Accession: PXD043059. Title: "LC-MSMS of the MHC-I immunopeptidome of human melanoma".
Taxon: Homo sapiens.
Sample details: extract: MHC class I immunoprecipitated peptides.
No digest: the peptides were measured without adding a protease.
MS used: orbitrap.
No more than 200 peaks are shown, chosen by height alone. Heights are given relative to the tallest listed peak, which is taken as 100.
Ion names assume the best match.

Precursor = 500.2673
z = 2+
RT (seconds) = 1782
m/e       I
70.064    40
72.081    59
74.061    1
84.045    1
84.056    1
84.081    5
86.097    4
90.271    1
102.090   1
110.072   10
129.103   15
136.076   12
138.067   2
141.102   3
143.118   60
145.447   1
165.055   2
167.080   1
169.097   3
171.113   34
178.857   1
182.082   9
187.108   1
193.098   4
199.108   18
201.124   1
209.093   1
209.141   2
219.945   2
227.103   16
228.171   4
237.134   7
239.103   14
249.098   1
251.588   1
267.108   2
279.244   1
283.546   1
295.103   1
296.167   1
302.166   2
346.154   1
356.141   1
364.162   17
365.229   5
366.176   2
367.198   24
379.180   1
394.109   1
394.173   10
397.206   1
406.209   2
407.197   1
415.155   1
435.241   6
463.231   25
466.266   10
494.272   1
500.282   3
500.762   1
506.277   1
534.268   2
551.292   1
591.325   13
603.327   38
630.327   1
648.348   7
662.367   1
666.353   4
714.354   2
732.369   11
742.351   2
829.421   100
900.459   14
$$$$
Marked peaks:
| m/z | ion |
|---|---|
| 182.08 | y1 |
| 239.10 | y2 |
| 367.20 | y3 |
| 466.27 | y4 |
| 603.33 | y5 |
| 302.17 | y5(2+) |
| 732.37 | y6 |
| 829.42 | y7 |
| 900.46 | y8 |
| 171.11 | b2 |
| 397.21 | b4 |
| 534.27 | b5 |
| 714.35 | y6-H2O |
| 406.21 | y7-H2O(2+) |
| 143.12 | a2 |
| 141.10 | int AP-CO |
| 169.10 | int AP |
| 199.11 | int PE-CO |
| 209.09 | int PE-H2O |
| 209.14 | int HV-CO |
| 227.10 | int PE |
| 228.17 | int VK |
| 237.13 | int HV |
| 249.10 | int EH-H2O |
| 267.11 | int EH |
| 346.15 | int PEH-H2O |
| 364.16 | int PEH |
| 365.23 | int HVK |
| 366.18 | int EHV |
| 463.23 | int PEHV |
| 494.27 | int EHVK |
| 591.33 | int PEHVK |
| 648.35 | int PEHVKG |
| 70.06 | imm. P |
| 72.08 | imm. V |
| 84.05 | imm. E-H2O |
| 84.08 | imm. K-NH3 |
| 110.07 | imm. H |
| 136.08 | imm. Y |
ID: VAPEHVKGY
Posterior probability: 99%
Close rivals: nothing close
Formula: C46H70N12O13
Error: +1.5 ppm
Protein: Transcription elongation factor SPT5 (SUPT5H, O00267)
Location: 216-224